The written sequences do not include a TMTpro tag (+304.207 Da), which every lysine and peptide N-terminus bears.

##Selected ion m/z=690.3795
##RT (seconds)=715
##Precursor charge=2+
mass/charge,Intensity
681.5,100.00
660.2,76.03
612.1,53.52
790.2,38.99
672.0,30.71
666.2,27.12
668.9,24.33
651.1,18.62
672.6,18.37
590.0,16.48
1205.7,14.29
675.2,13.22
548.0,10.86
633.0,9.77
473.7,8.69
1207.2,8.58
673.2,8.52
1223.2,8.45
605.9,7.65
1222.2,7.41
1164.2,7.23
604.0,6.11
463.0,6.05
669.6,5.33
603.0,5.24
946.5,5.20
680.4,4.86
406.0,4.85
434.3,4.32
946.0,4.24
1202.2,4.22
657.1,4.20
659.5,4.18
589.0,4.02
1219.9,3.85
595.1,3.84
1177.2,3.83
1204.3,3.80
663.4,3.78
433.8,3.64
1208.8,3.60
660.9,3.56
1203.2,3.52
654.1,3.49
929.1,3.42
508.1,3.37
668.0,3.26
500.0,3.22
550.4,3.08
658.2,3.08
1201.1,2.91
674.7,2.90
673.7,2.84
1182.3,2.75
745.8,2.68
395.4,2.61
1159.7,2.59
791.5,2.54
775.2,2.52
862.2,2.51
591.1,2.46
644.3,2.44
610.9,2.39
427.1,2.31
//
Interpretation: ERPSSISGSR 85%; alternatively something else 15%
Modifications: only the fixed ones; Chemical formula: C50[13C]7H99N17[15N]2O20; Calculated monoisotopic mass: 1378.7489 Da; Mass error: -3.2 ppm; Bonds covered: 2 of 9; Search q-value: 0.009; Observed mass: 1378.744 Da; Order not shown by the fragments: P3-R10
Fragment annotation:
790.2  y8
473.7  y9²⁺
590.0  b2
589.0  y6-NH3
675.2  y7-H2O
681.5  parent-H2O²⁺
591.1  b2 isotope

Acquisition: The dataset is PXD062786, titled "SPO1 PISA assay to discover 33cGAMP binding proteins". Derived from Bacillus phage SPO1. Infected lysate plus ligand (200 µM) heated 48–58 °C; soluble fraction reduced, alkylated, precipitated, trypsin/LysC digested, TMTpro 16-plex labelled, pooled, high-pH fractionated (6); Orbitrap Eclipse with FAIMS, 180-min nanoLC, SPS-MS3 quantification. Experimental condition: material: phage-infected cell lysate; extract: soluble protein after heat treatment (PISA); multiplexed conditions: buffer control, 3′3′-cGAMP 200 µM, 3′3′-cGG 200 µM; heat gradient 48–58 °C. The protease here was trypsin. Mass spectrometer: Orbitrap Eclipse. Fragmentation method: CID. MS2 resolution: low (0.5 m/z tolerance).